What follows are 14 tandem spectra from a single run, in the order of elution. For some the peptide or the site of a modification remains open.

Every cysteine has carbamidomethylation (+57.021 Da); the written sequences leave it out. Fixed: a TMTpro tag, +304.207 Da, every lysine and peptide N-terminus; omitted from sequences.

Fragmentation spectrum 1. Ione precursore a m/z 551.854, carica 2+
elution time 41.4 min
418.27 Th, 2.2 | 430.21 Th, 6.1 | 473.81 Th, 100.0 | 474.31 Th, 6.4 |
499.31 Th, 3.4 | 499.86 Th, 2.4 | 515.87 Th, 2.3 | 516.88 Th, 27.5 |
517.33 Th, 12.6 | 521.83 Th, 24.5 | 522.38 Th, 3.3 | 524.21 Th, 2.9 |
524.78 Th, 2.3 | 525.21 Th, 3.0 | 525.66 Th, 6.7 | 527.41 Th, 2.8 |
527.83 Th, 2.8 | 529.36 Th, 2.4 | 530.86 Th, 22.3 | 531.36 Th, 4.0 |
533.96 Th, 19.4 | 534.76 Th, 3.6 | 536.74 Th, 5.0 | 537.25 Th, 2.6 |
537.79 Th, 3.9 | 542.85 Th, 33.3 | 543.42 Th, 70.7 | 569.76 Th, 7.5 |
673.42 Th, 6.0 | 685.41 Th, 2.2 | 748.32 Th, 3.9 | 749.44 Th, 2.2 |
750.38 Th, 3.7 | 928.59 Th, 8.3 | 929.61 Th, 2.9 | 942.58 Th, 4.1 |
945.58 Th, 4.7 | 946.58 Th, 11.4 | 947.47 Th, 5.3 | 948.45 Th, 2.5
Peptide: LVRPSAR (35%)
Fragment annotation: 418.27 is b1; 430.21 is y4; 499.31 is b2-H2O; 517.33 is b2; 542.85 is parent-H2O(2+); 673.42 is b3; 685.41 is y6; 928.59 is b6; 929.61 is b6 M+1

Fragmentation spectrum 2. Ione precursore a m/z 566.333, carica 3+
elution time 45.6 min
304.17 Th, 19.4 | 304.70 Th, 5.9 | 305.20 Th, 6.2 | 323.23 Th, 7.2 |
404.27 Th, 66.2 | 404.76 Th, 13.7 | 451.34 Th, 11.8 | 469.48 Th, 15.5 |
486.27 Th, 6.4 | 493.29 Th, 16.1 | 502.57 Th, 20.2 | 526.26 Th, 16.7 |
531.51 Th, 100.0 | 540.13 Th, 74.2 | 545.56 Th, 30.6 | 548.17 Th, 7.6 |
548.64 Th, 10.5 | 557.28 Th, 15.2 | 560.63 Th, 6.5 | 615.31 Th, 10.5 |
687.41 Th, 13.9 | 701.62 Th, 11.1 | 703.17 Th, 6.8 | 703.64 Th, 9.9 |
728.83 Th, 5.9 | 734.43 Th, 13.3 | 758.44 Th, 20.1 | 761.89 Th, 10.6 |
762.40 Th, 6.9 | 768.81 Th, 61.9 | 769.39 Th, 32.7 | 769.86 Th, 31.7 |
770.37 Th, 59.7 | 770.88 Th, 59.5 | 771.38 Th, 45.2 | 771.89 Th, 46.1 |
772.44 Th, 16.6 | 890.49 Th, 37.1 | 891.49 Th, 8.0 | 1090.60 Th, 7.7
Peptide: unidentified

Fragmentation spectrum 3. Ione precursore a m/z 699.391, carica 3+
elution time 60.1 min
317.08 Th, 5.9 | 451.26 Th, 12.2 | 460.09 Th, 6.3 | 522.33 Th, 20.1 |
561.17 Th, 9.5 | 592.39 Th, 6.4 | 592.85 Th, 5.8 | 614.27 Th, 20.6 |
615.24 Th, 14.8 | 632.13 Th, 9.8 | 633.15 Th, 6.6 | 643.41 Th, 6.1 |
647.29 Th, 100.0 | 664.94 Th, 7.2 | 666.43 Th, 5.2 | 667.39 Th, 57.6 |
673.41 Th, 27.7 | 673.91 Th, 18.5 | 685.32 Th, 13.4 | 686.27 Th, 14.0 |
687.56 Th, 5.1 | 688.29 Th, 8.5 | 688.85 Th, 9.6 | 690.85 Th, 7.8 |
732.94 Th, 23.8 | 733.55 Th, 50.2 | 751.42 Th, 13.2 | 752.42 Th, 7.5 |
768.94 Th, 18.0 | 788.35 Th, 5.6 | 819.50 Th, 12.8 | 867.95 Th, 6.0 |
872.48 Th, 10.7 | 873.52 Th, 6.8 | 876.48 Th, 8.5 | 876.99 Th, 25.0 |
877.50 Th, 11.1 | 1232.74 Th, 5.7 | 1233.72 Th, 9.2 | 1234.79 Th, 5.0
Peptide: no reliable match

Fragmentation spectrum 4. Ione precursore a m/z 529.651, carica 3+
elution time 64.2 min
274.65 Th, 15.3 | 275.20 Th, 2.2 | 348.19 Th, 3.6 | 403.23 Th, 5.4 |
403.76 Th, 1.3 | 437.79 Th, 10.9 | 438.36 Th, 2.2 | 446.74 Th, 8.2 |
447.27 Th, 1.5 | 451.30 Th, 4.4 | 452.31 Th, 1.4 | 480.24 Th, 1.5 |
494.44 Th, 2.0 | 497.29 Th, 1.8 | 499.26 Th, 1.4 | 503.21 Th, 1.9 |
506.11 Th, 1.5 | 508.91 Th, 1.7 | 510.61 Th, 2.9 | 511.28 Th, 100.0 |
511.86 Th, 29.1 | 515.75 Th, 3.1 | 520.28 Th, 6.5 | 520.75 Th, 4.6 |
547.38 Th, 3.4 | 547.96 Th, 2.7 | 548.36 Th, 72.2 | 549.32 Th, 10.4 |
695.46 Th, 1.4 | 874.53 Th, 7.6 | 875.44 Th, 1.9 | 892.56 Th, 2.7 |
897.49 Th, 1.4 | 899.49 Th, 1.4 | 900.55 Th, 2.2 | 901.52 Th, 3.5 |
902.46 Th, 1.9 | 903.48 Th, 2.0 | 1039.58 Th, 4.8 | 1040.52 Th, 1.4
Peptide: ITQGTSFPK (70%)
Fragment annotation: 274.65 is y2(2+); 348.19 is y3(2+); 403.23 is b5(2+); 437.79 is b6-H2O(2+); 446.74 is b6(2+); 451.30 is y1; 452.31 is y1 M+1; 511.28 is b7-H2O(2+); 520.28 is b7(2+); 548.36 is y2; 549.32 is y2 M+1; 874.53 is b6-H2O; 892.56 is b6; 1039.58 is b7; 1040.52 is b7 M+1

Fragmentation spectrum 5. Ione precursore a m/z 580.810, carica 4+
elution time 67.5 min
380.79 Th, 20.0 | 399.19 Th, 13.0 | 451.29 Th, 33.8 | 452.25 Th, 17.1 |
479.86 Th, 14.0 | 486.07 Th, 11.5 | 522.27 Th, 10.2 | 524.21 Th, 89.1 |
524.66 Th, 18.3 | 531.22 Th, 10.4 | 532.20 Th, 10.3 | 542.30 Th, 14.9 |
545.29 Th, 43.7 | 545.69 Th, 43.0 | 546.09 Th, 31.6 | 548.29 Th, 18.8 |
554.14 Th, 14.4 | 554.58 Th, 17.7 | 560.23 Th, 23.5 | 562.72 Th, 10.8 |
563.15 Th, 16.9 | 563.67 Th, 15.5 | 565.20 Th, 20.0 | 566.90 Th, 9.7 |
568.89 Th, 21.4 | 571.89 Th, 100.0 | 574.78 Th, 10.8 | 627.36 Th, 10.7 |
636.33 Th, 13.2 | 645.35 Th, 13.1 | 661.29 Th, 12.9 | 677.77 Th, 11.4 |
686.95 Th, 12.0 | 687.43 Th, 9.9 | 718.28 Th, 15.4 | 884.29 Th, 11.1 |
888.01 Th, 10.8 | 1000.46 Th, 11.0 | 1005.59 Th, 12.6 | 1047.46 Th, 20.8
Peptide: unassigned

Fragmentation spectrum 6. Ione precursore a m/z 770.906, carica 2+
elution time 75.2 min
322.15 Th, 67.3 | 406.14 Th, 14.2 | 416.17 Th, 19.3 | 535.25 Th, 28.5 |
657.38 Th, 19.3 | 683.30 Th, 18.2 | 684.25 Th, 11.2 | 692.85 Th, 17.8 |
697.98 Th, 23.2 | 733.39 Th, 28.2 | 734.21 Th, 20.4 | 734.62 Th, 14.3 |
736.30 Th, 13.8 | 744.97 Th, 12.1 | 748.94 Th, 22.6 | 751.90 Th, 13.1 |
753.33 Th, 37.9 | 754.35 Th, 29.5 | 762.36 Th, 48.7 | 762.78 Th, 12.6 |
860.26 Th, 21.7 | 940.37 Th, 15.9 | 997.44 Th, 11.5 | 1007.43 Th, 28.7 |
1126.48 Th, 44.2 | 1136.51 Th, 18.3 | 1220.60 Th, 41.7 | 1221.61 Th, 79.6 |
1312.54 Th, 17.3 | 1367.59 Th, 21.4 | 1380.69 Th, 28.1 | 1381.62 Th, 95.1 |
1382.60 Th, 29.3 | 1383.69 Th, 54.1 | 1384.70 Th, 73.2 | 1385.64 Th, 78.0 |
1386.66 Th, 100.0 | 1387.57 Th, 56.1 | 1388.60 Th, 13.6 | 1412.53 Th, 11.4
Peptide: TEFAWGEQLR (45%)
Fragment annotation: 406.14 is b1; 416.17 is y3; 535.25 is b2; 753.33 is b4

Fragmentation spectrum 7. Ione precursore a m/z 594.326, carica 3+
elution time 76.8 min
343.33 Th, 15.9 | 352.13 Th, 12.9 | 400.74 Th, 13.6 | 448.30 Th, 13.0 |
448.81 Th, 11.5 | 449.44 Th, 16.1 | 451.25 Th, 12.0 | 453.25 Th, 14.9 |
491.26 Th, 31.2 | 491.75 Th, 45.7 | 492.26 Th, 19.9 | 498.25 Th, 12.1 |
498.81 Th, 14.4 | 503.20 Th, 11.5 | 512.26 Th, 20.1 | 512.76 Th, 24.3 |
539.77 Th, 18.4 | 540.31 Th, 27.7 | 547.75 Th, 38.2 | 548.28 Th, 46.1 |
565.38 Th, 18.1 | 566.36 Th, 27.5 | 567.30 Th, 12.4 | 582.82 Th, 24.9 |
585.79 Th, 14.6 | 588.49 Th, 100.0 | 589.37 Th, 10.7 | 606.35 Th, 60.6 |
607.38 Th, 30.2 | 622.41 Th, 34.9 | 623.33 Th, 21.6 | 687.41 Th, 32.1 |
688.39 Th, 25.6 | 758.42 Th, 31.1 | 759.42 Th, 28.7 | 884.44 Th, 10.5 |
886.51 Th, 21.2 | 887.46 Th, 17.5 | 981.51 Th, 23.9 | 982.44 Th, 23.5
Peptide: EAFFSHAVTQLAR (80%)
Fragment annotation: 448.30 is y8(2+); 491.75 is y9(2+); 512.76 is b6(2+); 548.28 is b7(2+); 565.38 is y10(2+); 687.41 is y6; 758.42 is y7; 886.51 is b5

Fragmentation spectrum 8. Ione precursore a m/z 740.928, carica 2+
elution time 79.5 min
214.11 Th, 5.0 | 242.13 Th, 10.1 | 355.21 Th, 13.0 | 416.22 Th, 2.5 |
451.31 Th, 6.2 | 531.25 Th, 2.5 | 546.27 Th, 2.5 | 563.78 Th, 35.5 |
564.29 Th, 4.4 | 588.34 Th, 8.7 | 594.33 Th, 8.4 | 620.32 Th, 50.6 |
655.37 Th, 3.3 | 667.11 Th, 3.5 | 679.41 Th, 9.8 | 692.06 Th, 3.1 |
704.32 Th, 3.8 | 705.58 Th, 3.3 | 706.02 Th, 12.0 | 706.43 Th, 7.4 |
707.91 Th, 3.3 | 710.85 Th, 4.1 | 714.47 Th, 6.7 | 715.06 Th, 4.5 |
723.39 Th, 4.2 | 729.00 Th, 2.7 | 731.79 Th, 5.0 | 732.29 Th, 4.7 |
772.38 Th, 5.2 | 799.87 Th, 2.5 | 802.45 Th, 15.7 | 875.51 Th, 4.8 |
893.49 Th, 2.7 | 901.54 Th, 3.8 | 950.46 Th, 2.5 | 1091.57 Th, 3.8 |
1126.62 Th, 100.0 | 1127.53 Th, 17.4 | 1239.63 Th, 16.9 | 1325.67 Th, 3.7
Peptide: no peptide assigned

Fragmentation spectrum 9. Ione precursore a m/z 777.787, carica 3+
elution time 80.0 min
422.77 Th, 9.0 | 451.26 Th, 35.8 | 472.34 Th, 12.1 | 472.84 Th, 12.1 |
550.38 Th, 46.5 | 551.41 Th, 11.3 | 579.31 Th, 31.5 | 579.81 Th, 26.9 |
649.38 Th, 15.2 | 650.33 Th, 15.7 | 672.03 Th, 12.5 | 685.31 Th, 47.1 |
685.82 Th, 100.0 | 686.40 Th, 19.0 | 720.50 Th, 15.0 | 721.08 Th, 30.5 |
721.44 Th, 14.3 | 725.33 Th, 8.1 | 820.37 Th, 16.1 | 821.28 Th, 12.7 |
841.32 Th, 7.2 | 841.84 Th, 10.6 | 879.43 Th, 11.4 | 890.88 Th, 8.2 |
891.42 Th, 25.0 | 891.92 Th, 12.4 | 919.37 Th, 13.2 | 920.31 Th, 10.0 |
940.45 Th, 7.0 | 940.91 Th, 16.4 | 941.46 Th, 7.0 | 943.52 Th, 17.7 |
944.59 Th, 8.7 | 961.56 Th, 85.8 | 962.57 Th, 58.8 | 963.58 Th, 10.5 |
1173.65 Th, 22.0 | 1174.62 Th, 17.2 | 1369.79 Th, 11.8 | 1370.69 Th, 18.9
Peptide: unassigned

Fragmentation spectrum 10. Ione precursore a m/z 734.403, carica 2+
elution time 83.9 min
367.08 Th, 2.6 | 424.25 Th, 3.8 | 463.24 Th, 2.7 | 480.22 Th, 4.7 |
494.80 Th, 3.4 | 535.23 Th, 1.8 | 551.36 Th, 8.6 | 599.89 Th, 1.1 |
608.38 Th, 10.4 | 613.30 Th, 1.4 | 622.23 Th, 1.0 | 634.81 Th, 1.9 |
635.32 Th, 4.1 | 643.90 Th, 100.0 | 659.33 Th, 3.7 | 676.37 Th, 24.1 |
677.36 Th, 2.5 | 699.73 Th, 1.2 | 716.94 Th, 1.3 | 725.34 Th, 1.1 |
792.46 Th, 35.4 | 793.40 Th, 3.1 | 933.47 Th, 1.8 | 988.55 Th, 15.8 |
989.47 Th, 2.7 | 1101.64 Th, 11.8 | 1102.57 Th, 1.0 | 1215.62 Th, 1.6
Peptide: none found

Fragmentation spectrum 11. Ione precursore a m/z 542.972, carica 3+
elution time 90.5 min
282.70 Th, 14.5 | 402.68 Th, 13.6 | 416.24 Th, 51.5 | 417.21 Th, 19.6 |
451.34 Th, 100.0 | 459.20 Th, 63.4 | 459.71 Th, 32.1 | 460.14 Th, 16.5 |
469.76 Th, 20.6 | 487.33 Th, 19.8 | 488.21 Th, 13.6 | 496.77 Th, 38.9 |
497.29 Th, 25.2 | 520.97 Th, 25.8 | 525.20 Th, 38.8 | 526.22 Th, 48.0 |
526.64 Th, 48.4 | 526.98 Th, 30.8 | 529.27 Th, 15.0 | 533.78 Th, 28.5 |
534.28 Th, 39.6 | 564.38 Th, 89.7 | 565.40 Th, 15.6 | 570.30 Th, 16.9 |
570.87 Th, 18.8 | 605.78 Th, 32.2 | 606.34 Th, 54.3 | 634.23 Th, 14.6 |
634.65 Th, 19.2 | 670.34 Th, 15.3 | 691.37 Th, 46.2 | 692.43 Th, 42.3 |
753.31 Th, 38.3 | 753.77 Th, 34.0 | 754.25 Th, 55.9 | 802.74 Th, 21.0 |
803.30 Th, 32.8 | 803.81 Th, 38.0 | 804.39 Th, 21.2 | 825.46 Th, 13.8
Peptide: not identified

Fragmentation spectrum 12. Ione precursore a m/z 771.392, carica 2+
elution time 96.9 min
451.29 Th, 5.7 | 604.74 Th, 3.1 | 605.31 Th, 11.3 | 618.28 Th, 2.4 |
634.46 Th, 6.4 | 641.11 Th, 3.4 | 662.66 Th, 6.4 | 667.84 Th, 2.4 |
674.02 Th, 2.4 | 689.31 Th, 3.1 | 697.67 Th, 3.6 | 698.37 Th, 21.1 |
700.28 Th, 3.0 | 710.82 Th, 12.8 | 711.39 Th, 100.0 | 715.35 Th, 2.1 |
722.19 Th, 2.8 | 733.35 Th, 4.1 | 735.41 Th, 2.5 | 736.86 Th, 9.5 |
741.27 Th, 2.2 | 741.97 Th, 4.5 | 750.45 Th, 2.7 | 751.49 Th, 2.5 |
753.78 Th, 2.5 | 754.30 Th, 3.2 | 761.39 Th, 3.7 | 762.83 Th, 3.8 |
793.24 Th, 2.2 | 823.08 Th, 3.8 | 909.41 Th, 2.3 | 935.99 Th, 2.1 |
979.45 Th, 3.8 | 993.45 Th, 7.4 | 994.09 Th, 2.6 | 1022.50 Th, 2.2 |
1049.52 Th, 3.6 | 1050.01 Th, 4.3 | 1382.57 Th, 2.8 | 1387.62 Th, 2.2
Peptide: none found

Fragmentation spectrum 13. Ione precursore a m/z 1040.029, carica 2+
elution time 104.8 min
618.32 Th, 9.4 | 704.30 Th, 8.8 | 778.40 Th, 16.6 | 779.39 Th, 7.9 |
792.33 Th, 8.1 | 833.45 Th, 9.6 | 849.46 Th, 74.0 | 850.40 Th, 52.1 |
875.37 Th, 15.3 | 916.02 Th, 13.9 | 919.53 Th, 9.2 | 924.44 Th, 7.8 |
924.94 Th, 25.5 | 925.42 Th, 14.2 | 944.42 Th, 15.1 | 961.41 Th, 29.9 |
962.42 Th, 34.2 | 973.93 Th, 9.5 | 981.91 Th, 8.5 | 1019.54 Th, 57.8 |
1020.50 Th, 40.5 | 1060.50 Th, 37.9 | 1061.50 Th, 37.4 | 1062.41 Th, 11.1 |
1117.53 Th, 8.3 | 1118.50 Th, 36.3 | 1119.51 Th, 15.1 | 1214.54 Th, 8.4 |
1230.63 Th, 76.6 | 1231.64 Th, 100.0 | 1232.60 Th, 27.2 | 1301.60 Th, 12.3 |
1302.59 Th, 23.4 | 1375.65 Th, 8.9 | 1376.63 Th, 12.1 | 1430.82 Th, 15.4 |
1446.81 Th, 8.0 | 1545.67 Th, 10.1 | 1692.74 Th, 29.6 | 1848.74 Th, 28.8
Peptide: not identified

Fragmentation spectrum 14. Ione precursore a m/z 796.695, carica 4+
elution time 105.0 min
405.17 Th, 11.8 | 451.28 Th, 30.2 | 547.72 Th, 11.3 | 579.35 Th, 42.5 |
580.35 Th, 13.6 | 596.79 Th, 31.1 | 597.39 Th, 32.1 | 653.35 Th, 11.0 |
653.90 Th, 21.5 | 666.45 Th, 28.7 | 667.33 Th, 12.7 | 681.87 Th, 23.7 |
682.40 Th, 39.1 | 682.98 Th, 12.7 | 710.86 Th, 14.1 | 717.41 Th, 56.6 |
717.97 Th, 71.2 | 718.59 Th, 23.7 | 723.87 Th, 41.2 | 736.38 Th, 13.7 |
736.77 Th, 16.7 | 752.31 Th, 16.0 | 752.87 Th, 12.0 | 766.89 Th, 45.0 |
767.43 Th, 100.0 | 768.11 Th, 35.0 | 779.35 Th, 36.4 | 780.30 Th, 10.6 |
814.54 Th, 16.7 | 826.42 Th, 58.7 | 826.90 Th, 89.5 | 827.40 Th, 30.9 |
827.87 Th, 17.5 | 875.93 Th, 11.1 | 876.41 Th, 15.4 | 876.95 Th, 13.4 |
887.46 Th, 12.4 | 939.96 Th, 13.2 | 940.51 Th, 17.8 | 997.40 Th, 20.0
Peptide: no reliable match

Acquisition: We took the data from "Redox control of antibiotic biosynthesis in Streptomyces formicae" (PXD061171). The sample derives from Streptomyces formicae. Conditions of this sample: material: whole-cell biomass; medium: SFM agar; time: 5 days growth. Peptides were generated by digestion with trypsin. MS2 spectra: CID, acquired on Orbitrap Eclipse. Low-resolution MS/MS; allow 0.5 m/z on fragment masses.